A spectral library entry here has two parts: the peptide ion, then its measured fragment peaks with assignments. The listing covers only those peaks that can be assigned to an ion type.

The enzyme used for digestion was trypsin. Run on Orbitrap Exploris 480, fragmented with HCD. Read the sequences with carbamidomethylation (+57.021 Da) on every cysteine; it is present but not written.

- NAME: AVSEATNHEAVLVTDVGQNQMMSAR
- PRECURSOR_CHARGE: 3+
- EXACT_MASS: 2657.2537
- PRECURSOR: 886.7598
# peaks
  143.118 134 "a2"
  171.112 102 "b2"
  175.119 200 "y1"
  185.165 58 "VL-CO internal"
  213.158 98 "VL internal"
  217.081 95 "SE internal"
  246.155 92 "y2"
  298.140 70 "y5²⁺"
  316.150 151 "VSE internal"
  333.188 320 "y3"
  464.227 219 "y4"
  505.732 99 "b10²⁺"
  555.265 187 "b11²⁺"
  561.262 64 "y10²⁺"
  595.266 185 "y5"
  611.807 276 "b12²⁺"
  702.860 53 "b14-H2O²⁺"
  711.869 68 "b14²⁺"
  723.328 210 "y6"
  760.379 56 "b15-H2O²⁺"
  837.369 351 "y7"
  939.416 151 "b9"
  965.429 230 "y8"
  1005.425 166 "y9-NH3"
  1010.457 339 "b10"
  1022.449 1000 "y9"
  1109.522 809 "b11"
  1121.520 233 "y10"
  1222.605 547 "b12"
  1236.541 220 "y11"
  1320.573 64 "y12-NH3"
  1321.665 220 "b13"
  1337.593 336 "y12"
  1436.654 72 "y13"
  1537.756 107 "b15"
Match probability: 0.99